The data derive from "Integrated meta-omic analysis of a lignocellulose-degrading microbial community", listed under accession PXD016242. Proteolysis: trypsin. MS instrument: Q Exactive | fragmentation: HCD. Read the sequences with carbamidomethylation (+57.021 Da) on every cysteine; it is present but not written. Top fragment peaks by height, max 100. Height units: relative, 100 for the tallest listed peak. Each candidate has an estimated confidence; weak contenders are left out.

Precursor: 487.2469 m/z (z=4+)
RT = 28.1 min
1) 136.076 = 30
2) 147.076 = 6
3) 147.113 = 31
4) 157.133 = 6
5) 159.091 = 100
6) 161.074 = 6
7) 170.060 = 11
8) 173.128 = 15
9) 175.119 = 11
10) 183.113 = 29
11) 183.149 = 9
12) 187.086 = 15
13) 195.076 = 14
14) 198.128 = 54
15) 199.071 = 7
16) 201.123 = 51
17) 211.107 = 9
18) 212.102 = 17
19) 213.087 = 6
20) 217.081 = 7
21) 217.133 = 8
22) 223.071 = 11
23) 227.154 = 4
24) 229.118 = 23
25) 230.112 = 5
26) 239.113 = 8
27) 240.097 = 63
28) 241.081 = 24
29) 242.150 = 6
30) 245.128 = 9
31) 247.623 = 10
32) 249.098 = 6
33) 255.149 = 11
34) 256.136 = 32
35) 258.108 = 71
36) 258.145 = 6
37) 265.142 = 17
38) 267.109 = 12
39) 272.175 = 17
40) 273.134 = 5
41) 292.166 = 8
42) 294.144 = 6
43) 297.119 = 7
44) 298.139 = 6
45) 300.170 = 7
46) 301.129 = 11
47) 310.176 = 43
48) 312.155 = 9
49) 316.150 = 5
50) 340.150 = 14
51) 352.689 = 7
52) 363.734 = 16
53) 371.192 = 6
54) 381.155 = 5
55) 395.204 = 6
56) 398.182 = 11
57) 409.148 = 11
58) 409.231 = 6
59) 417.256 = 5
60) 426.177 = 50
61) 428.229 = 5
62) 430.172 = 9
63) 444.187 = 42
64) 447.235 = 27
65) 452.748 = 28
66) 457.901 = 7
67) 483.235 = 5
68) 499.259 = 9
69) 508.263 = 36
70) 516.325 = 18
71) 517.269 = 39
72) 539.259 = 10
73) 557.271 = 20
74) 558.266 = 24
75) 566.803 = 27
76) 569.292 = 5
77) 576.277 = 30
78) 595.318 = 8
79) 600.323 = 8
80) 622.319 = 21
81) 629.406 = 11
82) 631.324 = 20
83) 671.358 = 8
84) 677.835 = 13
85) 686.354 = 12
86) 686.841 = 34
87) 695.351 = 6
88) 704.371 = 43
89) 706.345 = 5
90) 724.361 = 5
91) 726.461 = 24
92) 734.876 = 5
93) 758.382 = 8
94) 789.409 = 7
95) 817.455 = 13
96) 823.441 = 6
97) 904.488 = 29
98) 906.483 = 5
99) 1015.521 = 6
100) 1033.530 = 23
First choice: EQWLQEVESIKEHYK (very high, 99%)
Modified residues: none
Formula: C88H132N22O28
Theoretical neutral mass: 1944.9581 Da
Error: +0.2 ppm
Backbone bonds with an ion: 13 of 14
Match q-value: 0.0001
Protein: Phosphoenolpyruvate carboxykinase [GTP] (pckG, A3DJE3)
Protein positions: 565-579
Precursor neutral mass: 1944.958 Da
Peak labels:
* 147.113 = y1 +K
* 310.176 = y2 +Y
* 447.235 = y3 +H
* 576.277 = y4 +E
* 704.371 = y5 +K
* 352.689 = y5++
* 817.455 = y6 +I
* 409.231 = y6++
* 904.488 = y7 +S
* 452.748 = y7++
* 1033.530 = y8 +E
* 517.269 = y8++
* 566.803 = y9++ +V
* 631.324 = y10++ +E
* 695.351 = y11++ +Q
* 258.108 = b2 +EQ
* 444.187 = b3 +W
* 557.271 = b4 +L
* 292.166 = y2-H2O
* 147.076 = y2-NH3++
* 558.266 = y4-H2O
* 1015.521 = y8-H2O
* 508.263 = y8-H2O++
* 622.319 = y10-H2O++
* 686.841 = y11-NH3++
* 240.097 = b2-H2O
* 241.081 = b2-NH3
* 426.177 = b3-H2O
* 539.259 = b4-H2O
* 230.112 = a2
* 173.128 = internal-SI-CO
* 183.113 = internal-SI-H2O
* 199.071 = internal-ES-H2O
* 201.123 = internal-SI
* 211.107 = internal-EV-H2O
* 217.081 = internal-ES
* 229.118 = internal-EV
* 239.113 = internal-EH-CO
* 242.150 = internal-LQ
* 249.098 = internal-EH-H2O
* 258.145 = internal-KE
* 267.109 = internal-EH
* 272.175 = internal-WL-CO
* 273.134 = internal-HY-CO
* 298.139 = internal-VES-H2O
* 300.170 = internal-WL
* 301.129 = internal-HY
* 316.150 = internal-VES
* 371.192 = internal-LQE
* 395.204 = internal-KEH
* 428.229 = internal-QWL
* 430.172 = internal-EHY
* 136.076 = imm Y
* 159.091 = imm W
Apparently also in the isolation window: VGEDIEKEFGIPIVNKR [z=4] - y1 175.119, y3 417.256, y4 516.325, y5 629.406, y6 726.461